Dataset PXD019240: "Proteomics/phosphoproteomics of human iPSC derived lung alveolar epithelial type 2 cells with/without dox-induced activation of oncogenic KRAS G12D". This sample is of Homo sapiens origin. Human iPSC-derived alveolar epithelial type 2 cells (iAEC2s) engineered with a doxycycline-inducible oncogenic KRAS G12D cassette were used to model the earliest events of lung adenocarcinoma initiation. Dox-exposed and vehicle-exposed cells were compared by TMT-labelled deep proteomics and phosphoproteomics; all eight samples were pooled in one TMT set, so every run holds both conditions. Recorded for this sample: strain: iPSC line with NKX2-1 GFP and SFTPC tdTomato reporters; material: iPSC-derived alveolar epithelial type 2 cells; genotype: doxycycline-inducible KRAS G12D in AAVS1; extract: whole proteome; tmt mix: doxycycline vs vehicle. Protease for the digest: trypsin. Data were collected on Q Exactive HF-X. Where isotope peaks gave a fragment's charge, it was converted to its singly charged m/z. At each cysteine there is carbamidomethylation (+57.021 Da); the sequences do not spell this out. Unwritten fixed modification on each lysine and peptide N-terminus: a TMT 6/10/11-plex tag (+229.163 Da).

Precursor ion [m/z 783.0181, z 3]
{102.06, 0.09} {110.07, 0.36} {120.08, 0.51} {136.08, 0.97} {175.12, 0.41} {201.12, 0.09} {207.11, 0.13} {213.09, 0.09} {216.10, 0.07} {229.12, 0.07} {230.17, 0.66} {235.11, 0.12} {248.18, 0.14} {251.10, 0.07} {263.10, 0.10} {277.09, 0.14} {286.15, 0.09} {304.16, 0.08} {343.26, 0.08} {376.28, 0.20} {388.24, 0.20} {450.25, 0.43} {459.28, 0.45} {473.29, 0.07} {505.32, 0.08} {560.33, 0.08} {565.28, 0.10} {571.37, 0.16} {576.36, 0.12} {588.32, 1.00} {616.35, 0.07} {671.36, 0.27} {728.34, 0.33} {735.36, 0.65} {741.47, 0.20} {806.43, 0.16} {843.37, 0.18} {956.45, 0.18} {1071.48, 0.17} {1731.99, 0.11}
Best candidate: SAAEM(ox)YGSSFDLDYDFQR [99%]
PTMs: oxidation on M5; Calculated mass: 2346.0313 Da; Precursor mass error: +0.5 ppm; Cleavages seen: 11 of 17; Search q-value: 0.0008; Taxon: Homo sapiens; Neutral mass: 2346.032 Da; Residues whose order the peaks leave open: S1-A2, Y6-F10, F16-Q17
Interpreted peaks:
* 175.12 = y1
* 450.25 = y3
* 565.28 = y4
* 728.34 = y5
* 843.37 = y6
* 956.45 = y7
* 1071.48 = y8
* 388.24 = b2
* 459.28 = b3
* 588.32 = b4
* 735.36 = b5
* 286.15 = y2-NH3
* 671.36 = b5-CH4SO
* 560.33 = a4
* 201.12 = int(DL-CO)
* 207.11 = int(SF-CO)
* 229.12 = int(DL)
* 235.11 = int(SF)
* 263.10 = int(FD)
* 277.09 = int(EM(ox))
* 102.06 = Imm-E
* 120.08 = Imm-F
* 136.08 = Imm-Y
* 230.17 = tag ion